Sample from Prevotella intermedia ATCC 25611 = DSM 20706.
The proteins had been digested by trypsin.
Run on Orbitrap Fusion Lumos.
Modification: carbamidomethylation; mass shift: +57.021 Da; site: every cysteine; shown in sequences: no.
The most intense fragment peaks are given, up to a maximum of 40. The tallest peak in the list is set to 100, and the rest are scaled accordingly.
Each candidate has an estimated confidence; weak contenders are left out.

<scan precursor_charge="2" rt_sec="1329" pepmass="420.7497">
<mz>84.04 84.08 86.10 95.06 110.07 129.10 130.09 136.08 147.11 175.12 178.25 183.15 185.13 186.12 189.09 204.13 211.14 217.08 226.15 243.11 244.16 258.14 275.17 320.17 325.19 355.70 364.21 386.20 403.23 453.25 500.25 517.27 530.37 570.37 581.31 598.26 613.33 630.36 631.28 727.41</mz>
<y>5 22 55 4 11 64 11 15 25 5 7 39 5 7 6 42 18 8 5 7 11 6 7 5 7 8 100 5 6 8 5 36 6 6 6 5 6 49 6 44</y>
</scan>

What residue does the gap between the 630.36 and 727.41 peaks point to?
The gap equals 97.05 and corresponds to proline (P), which has a residue mass of 97.05.

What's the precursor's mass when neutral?
Mass (neutral) 839.485 Da, computed as (m/z − 1.00728) × 2.

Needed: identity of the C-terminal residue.
Lysine, K.

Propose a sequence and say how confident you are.
* LPLNQQK: 99%

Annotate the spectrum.
84.04 = Q-NH3 immonium; 84.08 = K-NH3 immonium; 86.10 = L/I immonium; 129.10 = y(1)-H2O; 130.09 = y(1)-NH3; 147.11 = y(1); 183.15 = a(2); 211.14 = b(2); 243.11 = int NQ; 258.14 = y(2)-NH3; 275.17 = y(2); 325.19 = int PLN; 355.70 = y(6)-NH3²⁺; 364.21 = y(6)²⁺; 386.20 = y(3)-NH3; 403.23 = y(3); 453.25 = int PLNQ; 500.25 = y(4)-NH3; 517.27 = y(4); 581.31 = int PLNQQ; 613.33 = y(5)-NH3; 630.36 = y(5); 727.41 = y(6)

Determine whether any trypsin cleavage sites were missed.
There are none.

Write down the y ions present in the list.
y1, y2, y3, y4, y5 and y6.